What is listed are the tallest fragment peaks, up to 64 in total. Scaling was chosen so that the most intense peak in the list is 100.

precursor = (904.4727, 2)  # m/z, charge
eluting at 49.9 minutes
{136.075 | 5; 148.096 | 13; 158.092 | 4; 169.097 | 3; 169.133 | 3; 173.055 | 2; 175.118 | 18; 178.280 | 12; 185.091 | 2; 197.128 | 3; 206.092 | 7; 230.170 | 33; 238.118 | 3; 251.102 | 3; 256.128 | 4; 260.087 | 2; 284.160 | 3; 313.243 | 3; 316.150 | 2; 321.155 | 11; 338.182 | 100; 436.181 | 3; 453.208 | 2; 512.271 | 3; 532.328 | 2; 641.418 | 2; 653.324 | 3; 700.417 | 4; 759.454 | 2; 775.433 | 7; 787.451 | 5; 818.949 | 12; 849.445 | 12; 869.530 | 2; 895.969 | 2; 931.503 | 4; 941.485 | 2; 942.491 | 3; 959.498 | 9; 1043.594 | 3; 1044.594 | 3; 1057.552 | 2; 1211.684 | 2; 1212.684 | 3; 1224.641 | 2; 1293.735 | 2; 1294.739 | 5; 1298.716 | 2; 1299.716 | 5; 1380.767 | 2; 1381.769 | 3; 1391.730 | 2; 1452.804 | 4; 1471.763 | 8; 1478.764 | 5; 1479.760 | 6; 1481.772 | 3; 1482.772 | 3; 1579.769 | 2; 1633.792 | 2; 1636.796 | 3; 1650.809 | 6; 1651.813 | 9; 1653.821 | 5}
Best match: GDSPASSK[TMT6plex]PVSIDYR (prob. 99%)
Elemental formula: C75[13C]4H127N20[15N]O27
Calculated monoisotopic mass: 1806.9315 Da
Precursor error: -0.4 ppm
Intensity explained: 63%
Cleavages seen: 9 of 14
Observed mass: 1806.931 Da
Matched peaks:
- imm Y, 136.075
- y1-NH3, 158.092
- internal PA, 169.097
- internal PV-CO, 169.133
- b2, 173.055
- y1, 175.118
- internal SP, 185.091
- internal PV, 197.128
- whole tag, 230.170
- internal SPA-H2O, 238.118
- internal SPA, 256.128
- b3, 260.087
- internal PVS, 284.160
- internal SID, 316.150
- y2-NH3, 321.155
- y2, 338.182
- y3-NH3, 436.181
- y3, 453.208
- internal PVSID, 512.271
- internal SSK[TMT6plex], 532.328
- internal SK[TMT6plex]PV, 641.418
- y5, 653.324
- internal PASSK[TMT6plex], 700.417
- y7, 849.445
- a8, 931.503
- b8-H2O, 941.485
- b8-H2O+i, 942.491
- b8, 959.498
- b11-H2O, 1224.641
- y9, 1293.735
- y10, 1380.767
- y10+i, 1381.769

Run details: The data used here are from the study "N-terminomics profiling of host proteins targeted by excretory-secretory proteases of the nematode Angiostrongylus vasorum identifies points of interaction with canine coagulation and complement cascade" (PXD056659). Species in the dataset: Canis lupus familiaris and Angiostrongylus vasorum. Sample details: material: plasma (citrate); health: healthy; tmt channels: Angiostrongylus vasorum ESP-treated and PBS control, 5 dogs each; extract: post-polymer N-terminal peptides (TAILS). Digestion enzyme: trypsin. Instrument: Orbitrap Fusion Lumos, HCD.